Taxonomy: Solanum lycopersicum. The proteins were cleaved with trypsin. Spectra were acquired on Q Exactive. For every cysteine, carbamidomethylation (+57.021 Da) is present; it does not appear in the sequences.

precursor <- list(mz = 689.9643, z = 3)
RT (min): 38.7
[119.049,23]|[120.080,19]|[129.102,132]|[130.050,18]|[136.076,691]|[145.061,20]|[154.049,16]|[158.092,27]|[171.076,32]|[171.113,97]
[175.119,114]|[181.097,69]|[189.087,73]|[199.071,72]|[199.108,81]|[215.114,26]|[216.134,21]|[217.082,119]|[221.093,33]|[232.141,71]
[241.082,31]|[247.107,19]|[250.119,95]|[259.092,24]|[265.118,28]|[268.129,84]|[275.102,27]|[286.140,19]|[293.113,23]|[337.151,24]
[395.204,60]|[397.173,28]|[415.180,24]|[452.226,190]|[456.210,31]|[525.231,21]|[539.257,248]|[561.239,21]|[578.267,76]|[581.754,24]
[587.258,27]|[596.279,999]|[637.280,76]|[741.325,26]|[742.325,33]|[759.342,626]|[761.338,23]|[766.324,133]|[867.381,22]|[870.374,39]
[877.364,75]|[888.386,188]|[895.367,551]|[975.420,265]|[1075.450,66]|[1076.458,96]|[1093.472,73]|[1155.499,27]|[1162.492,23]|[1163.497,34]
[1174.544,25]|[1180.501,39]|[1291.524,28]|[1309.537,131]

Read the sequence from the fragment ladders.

Precursor: m/z 689.9643; charge: 3+; neutral mass: 2066.871 Da.

y series | from C-terminus | start H2O + H+ (19.018):
y1 175.119: +156.101 = R
y2 232.141: +57.022 = G
y3 395.204: +163.063 = Y
y4 452.226: +57.022 = G
y5 539.257: +87.031 = S
y6 596.279: +57.022 = G
y7 759.342: +163.063 = Y
y8 888.386: +129.044 = E
y9 975.420: +87.034 = S
y10 1076.458: +101.038 = T
MH+ - last y ion: 991.42 = residues left unassigned

b ions read from the N-terminal end; the starting point is a proton (1.007):
b2 216.134: +215.127 = a gap (could be K + S, in either order)
b(n) 637.280: +421.146 = residues left unassigned
b(n) 766.324: +129.044 = E
b(n) 895.367: +129.043 = E
b(n) 1093.472: +198.105 = a gap (could be P + T, in either order)
b(n) 1180.501: +87.029 = S
b(n) 1309.537: +129.036 = E

Joining the ladders at b 895.367 and y 1076.458: 97.06 = P

Reading, N- to C-terminus: [215.127 Da][421.146 Da]EEPTSEYGSGYGR (unresolved stretches are given as masses).

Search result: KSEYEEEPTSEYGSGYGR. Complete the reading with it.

The gap of 215.127 is KS, calculated 215.127.
The gap of 421.146 is EYE, calculated 421.149.
Peptide mass: 2066.871 Da (calculated).

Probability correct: 99%
Ion assignments: Y immonium = 136.076, int GS = 145.061, y1-NH3 = 158.092, int TS-H2O = 171.076, y1 = 175.119, int TS = 189.087, int SE-H2O = 199.071, b2-NH3 = 199.108, y2-NH3 = 215.114, b2 = 216.134, int SE = 217.082, int YG = 221.093, y2 = 232.141, int EE-H2O = 241.082, int EE = 259.092, int EY-CO = 265.118, int PTS-H2O = 268.129, int EY-H2O = 275.102, int PTS = 286.140, int EY = 293.113, y3 = 395.204, int EPTS = 415.180, y4 = 452.226, y5 = 539.257, y6-H2O = 578.267, b10-H2O++ = 581.754, y11++ = 587.258, y6 = 596.279, b5 = 637.280, y7-H2O = 741.325, y7-NH3 = 742.325, y7 = 759.342, b6 = 766.324, y8-H2O = 870.374, b7-H2O = 877.364, y8 = 888.386, b7 = 895.367, y9 = 975.420, b9-H2O = 1075.450, y10 = 1076.458, b9 = 1093.472, y11-H2O = 1155.499, b10-H2O = 1162.492, b10 = 1180.501, b11-H2O = 1291.524, b11 = 1309.537